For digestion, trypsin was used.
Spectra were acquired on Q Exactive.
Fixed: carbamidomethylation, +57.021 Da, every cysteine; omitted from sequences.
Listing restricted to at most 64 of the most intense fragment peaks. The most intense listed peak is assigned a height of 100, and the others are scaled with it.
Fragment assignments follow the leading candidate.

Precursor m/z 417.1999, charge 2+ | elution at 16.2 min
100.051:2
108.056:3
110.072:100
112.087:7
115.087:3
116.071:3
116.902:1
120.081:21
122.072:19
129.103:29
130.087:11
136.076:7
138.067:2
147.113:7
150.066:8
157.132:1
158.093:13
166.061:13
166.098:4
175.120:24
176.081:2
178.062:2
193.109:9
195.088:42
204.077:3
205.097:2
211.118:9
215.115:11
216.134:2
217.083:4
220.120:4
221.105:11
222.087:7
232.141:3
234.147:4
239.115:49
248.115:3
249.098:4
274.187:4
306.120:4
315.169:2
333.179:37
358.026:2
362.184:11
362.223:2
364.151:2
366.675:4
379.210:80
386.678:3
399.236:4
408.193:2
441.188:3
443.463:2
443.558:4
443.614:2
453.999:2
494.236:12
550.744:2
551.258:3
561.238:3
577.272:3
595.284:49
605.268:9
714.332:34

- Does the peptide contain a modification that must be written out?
  Negative.

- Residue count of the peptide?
  Residues: 7.

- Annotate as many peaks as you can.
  {"110.072": "H immonium", "112.087": "R-NH3 immonium", "120.081": "F immonium", "158.093": "y(1)-NH3", "175.120": "y(1)", "205.097": "FG internal", "211.118": "a(2)", "215.115": "y(2)-NH3", "217.083": "TD internal", "221.105": "b(2)-H2O", "232.141": "y(2)", "239.115": "b(2)", "362.184": "y(3)-NH3", "364.151": "TDF internal", "366.675": "y(6)++", "379.210": "y(3)", "408.193": "precursor-H2O++", "494.236": "y(4)", "577.272": "y(5)-H2O", "595.284": "y(5)", "714.332": "y(6)-H2O"}

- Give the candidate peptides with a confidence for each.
  THTDFGR, probability 99%

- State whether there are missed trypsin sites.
  None.

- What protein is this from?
  ABC transporter permease (FUT82_12475, A0AAE6M8B2, Treponema phagedenis), residues 140 to 146.